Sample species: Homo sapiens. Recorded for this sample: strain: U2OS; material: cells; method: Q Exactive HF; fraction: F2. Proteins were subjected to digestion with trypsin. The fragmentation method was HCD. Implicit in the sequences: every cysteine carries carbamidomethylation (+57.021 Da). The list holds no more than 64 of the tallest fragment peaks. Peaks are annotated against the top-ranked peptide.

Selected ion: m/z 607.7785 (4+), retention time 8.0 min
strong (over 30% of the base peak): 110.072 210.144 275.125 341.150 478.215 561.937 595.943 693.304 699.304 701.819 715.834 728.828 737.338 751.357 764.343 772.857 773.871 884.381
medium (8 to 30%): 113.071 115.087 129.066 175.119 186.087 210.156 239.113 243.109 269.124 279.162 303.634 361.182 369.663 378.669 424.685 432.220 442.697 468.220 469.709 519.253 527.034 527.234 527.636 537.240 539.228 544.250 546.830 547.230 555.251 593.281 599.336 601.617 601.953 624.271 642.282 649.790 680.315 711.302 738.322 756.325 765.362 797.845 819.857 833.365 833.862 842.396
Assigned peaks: [(175.119, "y1 +R"), (361.182, "y3 +GE"), (432.220, "y4 +A"), (519.253, "y5 +S"), (701.819, "y13(2+)"), (737.338, "y14(2+) +A"), (772.857, "y15(2+) +A"), (764.343, "y23(3+)"), (239.113, "b2 +HT"), (468.220, "b4 +QT"), (555.251, "b5 +S"), (642.282, "b6 +S"), (699.304, "b7 +G"), (756.325, "b8 +G"), (378.669, "b8(2+)"), (884.381, "b9 +Q"), (442.697, "b9(2+)"), (478.215, "b10(2+) +A"), (833.862, "b17(2+)"), (649.790, "y12-NH3(2+)"), (693.304, "y13-NH3(2+)"), (728.828, "y14-NH3(2+)"), (537.240, "b5-H2O"), (269.124, "b5-H2O(2+)"), (624.271, "b6-H2O"), (341.150, "b7-H2O(2+)"), (738.322, "b8-H2O"), (369.663, "b8-H2O(2+)"), (129.066, "int AG"), (186.087, "int GQ"), (243.109, "int GGQ"), (110.072, "Imm-H")]
Call: HTQTSSGGQAASSHEQ(deam)ARSSAGER 98%
Mods: deamidation on Q16
Formula: C93H150N36O41
Calculated monoisotopic mass: 2427.0759 Da
Precursor error: +3.7 ppm
Share of listed intensity explained: 54%
Bonds covered: 15 of 23
Protein match: Filaggrin (FLG, P20930)
Protein's organism: Homo sapiens
Precursor neutral mass: 2427.085 Da
Order not shown by the fragments: Q3-T4, S12-A17, R18-S19, G22-E23